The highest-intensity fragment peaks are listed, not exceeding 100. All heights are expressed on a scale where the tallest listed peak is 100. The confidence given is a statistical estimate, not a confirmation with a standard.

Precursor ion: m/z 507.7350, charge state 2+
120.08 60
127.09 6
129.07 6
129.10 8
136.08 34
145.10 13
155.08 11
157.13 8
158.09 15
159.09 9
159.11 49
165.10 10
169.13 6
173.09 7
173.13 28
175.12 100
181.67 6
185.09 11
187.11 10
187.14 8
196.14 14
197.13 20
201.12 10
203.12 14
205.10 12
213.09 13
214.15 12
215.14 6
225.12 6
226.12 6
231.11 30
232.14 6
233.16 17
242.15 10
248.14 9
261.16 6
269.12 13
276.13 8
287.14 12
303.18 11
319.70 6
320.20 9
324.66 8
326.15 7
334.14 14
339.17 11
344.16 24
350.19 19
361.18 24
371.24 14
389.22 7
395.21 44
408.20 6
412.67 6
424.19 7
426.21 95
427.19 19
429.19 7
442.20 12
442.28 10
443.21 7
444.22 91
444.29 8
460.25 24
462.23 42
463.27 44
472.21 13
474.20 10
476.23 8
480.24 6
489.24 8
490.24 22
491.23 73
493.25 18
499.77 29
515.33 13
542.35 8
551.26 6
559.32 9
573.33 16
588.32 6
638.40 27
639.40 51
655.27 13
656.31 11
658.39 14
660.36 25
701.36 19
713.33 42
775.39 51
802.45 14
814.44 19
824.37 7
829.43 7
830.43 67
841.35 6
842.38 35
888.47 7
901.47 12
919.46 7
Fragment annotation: 175.12 [y1], 713.33 [y6], 842.38 [y7], 136.08 [imm(Y)], 493.25 [y4], 158.09 [y1-NH3], 145.10 [a2], 472.21 [y8^2+], 155.08 [b2-H2O], 303.18 [y3], 656.31 [y5], 159.09 [imm(W)], 476.23 [y4-NH3], 173.09 [b2], 824.37 [y7-H2O], 232.14 [y2]
Putative peptide: ATEGYW[+3.9949]AGR (confidence 0.90)
Calculated mass: 1013.4567 Da
Precursor mass error: -1.2 ppm
Bonds covered: 8 of 8
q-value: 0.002
From protein: 5-methyltetrahydropteroyltriglutamate--homocysteine methyltransferase (metE, P9WK07)
Location: 29-37
Species: Mycobacterium tuberculosis
Neutral mass: 1013.455 Da

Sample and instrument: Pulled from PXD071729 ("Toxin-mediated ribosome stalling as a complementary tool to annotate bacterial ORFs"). The sample originates from Mycobacterium tuberculosis H37Rv. Proteins were digested with trypsin. Instrument of acquisition: Orbitrap Eclipse.